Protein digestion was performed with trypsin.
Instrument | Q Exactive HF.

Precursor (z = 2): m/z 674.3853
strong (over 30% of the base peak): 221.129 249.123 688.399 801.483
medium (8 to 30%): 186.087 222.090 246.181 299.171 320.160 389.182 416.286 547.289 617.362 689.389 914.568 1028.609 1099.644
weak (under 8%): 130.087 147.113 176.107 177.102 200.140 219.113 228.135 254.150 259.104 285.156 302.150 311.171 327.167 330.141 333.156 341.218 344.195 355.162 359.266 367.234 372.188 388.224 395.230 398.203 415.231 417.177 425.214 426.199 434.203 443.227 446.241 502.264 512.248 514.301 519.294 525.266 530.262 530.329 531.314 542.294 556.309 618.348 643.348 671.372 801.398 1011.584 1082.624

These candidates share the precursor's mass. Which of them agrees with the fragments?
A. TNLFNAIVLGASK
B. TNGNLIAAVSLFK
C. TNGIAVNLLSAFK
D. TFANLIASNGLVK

D = TFANLIASNGLVK.

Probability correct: 99%
Fragment ions:
147.11 → y1
246.18 → y2
359.27 → y3
416.29 → y4
530.33 → y5
617.36 → y6
688.40 → y7
801.48 → y8
914.57 → y9
1028.61 → y10
1099.64 → y11
249.12 → b2
320.16 → b3
434.20 → b4
547.29 → b5
130.09 → y1-NH3
671.37 → y7-NH3
1011.58 → y10-NH3
1082.62 → y11-NH3
302.15 → b3-H2O
417.18 → b4-NH3
530.26 → b5-NH3
643.35 → b6-NH3
221.13 → a2
519.29 → a5
186.09 → int(AN)
200.14 → int(NL-CO)
219.11 → int(FA)
228.14 → int(NL)
259.10 → int(SNG)
285.16 → int(NGL)
299.17 → int(ANL)
330.14 → int(ASNG)
333.16 → int(FAN)
341.22 → int(NLI)
372.19 → int(SNGL)
446.24 → int(FANL)